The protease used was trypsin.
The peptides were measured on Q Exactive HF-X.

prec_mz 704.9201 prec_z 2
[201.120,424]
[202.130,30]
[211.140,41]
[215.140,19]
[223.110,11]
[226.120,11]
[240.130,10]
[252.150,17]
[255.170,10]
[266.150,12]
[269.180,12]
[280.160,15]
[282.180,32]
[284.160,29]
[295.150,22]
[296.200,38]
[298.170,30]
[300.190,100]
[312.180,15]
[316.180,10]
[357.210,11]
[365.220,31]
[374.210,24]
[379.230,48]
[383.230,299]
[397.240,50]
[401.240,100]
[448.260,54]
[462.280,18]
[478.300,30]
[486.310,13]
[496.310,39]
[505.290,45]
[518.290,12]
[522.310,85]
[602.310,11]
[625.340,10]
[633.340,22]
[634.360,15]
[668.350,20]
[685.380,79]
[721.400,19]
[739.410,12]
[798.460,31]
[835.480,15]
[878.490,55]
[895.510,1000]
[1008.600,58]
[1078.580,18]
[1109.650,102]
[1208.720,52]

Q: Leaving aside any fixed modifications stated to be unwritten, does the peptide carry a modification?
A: The answer is no.

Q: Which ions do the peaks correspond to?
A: y2 = 312.180, y4 = 522.310, y5 = 685.380, y6 = 798.460, y7 = 895.510, y7²⁺ = 448.260, y8 = 1008.600, y9 = 1109.650, y10 = 1208.720, b2 = 201.120, b3 = 300.190, b4 = 401.240, y2-NH3 = 295.150, y4-NH3 = 505.290, y5-NH3 = 668.350, y7-NH3 = 878.490, b3-H2O = 282.180, b4-H2O = 383.230, b5-H2O = 496.310, int(TI) = 215.140, int(PIY) = 374.210, int(PIYPLH) = 721.400

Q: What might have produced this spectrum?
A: {"TVVTIPIYPLHR": "99%"}

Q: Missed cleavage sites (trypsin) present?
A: None present.

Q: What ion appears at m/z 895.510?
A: m/z 895.510: y7, the last 7 residues (PIYPLHR), charge 1+.